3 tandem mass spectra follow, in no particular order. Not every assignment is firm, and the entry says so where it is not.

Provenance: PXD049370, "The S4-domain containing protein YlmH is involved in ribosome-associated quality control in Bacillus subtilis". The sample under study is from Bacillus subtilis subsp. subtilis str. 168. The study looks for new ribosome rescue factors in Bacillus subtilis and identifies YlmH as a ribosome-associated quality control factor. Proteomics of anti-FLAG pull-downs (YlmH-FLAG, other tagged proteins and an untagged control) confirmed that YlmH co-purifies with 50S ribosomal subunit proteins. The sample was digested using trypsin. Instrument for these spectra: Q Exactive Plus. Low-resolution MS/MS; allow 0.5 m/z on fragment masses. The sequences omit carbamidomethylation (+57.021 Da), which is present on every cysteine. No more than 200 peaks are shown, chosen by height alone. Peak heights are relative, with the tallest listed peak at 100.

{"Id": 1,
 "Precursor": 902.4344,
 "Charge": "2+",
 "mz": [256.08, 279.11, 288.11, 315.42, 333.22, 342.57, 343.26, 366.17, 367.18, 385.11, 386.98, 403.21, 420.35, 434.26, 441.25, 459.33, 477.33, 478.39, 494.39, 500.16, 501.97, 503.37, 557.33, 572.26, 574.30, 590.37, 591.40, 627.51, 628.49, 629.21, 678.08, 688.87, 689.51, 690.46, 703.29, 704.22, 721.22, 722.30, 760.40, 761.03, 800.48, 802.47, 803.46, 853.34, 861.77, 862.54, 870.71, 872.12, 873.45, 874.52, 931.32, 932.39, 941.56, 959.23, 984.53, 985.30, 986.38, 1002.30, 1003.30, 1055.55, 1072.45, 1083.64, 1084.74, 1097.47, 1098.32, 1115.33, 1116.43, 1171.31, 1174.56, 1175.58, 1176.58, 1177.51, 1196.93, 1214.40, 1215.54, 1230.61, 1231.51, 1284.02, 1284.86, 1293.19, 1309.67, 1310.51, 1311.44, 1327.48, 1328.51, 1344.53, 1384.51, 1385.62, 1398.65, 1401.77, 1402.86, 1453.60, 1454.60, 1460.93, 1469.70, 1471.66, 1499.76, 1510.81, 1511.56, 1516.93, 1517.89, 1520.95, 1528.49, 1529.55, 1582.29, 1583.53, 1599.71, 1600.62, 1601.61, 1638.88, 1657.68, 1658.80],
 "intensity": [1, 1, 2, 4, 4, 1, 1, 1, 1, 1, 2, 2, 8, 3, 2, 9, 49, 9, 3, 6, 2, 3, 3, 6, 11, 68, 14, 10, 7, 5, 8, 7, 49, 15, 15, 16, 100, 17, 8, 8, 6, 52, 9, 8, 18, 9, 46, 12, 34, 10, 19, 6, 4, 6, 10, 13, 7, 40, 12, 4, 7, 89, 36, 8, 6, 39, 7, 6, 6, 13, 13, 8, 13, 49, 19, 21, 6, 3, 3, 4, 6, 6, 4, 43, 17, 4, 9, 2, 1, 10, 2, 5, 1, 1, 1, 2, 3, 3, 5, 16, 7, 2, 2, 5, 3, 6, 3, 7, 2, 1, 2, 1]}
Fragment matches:
y3 +EGK 333.22
y4 +S 420.35
y5 +G 477.33
y6 +I 590.37
y7 +V 689.51
y8 +L 802.47
y9 +A 873.45
y11 +PL 1083.64
y12 +M[+15.9949] 1230.61
y14 +GN 1401.77
y15 +D 1516.93
b2 +[+42.0106]-NM 288.11
b5 +DGN 574.30
b6 +M[+15.9949] 721.22
b8 +PL 931.32
b9 +A 1002.30
b10 +L 1115.33
b11 +V 1214.40
b12 +I 1327.48
b13 +G 1384.51
b14 +S 1471.66
b15 +E 1600.62
b16 +G 1657.68
y5-18 459.33
y6-18 572.26
y15-17 1499.76
b3-18 385.11
b5-17 557.33
b6-18 703.29
b6-17 704.22
b9-18 984.53
b9-17 985.30
b10-18 1097.47
b12-18 1309.67
b12-17 1310.51
b14-18 1453.60
y5 13C 478.39
y6 13C 591.40
y7 13C 690.46
b6 13C 722.30
y8 13C 803.46
y9 13C 874.52
b8 13C 932.39
b9-17 13C 986.38
b9 13C 1003.30
y11 13C 1084.74
b10 13C 1116.43
b11 13C 1215.54
y12 13C 1231.51
b12-17 13C 1311.44
b12 13C 1328.51
b13 13C 1385.62
y14 13C 1402.86
y15 13C 1517.89
b15 13C 1601.61
b16 13C 1658.80
Candidates: {"[+42.0106]-NMDGNM[+15.9949]PLALVIGSEGK": "strong"}

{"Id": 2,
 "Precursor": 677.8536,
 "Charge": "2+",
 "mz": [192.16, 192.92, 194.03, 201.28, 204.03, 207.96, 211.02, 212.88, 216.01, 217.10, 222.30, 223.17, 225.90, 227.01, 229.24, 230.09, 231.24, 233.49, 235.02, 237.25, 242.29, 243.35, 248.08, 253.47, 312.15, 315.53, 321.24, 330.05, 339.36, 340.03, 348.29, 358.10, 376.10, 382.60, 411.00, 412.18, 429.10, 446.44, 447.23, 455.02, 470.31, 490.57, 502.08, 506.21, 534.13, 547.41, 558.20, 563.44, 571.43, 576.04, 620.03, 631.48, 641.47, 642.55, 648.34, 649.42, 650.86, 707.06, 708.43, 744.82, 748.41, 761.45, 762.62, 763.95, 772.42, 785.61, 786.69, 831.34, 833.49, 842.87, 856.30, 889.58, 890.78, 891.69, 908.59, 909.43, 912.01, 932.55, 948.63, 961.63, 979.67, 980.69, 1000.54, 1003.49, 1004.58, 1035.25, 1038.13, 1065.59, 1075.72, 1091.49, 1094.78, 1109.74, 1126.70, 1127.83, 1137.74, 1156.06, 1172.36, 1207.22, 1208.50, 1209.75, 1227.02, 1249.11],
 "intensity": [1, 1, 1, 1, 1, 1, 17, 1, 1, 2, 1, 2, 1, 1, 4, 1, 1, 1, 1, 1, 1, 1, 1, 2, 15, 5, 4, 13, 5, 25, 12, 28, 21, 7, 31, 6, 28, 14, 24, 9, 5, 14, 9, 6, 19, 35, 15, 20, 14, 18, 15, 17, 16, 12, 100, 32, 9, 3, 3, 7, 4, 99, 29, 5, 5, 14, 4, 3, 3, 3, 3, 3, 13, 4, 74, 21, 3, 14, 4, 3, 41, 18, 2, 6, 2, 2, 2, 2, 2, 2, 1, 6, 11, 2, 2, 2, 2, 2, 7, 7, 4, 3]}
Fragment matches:
y5 547.41
y6 +T 648.34
y7 +I 761.45
y8 +F 908.59
y8(2+) 455.02
y9 +A 979.67
y9(2+) 490.57
y10 +F 1126.70
b2 +[+42.0106]-EG 229.24
b3 +F 376.10
b4 +A 447.23
b11 1208.50
y9-18 961.63
b2-18 211.02
b3-18 358.10
b4-18 429.10
a3 348.29
y6 13C 649.42
y7 13C 762.62
y9 13C 980.69
y10 13C 1127.83
Candidates: {"[+42.0106]-EGFAFITTGNKK": "moderate"}

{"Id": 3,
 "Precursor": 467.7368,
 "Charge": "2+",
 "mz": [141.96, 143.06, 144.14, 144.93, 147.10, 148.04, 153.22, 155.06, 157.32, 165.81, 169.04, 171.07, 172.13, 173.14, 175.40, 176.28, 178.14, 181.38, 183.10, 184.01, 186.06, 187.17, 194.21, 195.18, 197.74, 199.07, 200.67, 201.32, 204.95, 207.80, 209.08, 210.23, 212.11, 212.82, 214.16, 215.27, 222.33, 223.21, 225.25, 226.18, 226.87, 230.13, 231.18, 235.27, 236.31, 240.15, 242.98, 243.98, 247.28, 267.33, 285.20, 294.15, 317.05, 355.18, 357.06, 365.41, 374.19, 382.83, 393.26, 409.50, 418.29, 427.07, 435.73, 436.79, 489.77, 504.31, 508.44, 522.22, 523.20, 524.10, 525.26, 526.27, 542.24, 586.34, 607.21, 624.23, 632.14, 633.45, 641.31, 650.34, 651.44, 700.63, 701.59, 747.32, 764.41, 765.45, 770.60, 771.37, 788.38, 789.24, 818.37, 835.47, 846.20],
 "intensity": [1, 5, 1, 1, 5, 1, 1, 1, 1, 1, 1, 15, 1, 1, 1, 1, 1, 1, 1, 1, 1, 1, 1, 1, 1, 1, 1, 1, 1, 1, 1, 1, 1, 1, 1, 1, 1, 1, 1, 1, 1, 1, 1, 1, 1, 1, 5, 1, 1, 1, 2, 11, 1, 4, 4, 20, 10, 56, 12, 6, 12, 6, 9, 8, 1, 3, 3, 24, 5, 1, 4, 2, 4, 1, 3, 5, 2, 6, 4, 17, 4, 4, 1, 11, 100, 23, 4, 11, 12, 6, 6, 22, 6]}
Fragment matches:
y1 +K 147.10
y2 +M[+15.9949] 294.15
y3 +V 393.26
y4 +Q[+0.9840] 522.22
y5 +Q 650.34
y6 +N 764.41
y6(2+) 382.83
y7 +A 835.47
y7(2+) 418.29
b2 +VA 171.07
b3 +N 285.20
b5 +QQ[+0.9840] 542.24
b6 +V 641.31
b7 +M[+15.9949] 788.38
y4-18 504.31
y6-17 747.32
y7-17 818.37
b5-17 525.26
b6-17 624.23
b7-17 771.37
a2 143.06
y4 13C 523.20
b5-17 13C 526.27
y5 13C 651.44
y6 13C 765.45
b7 13C 789.24
Candidates: {"VANQQ[+0.9840]VM[+15.9949]K": "strong"}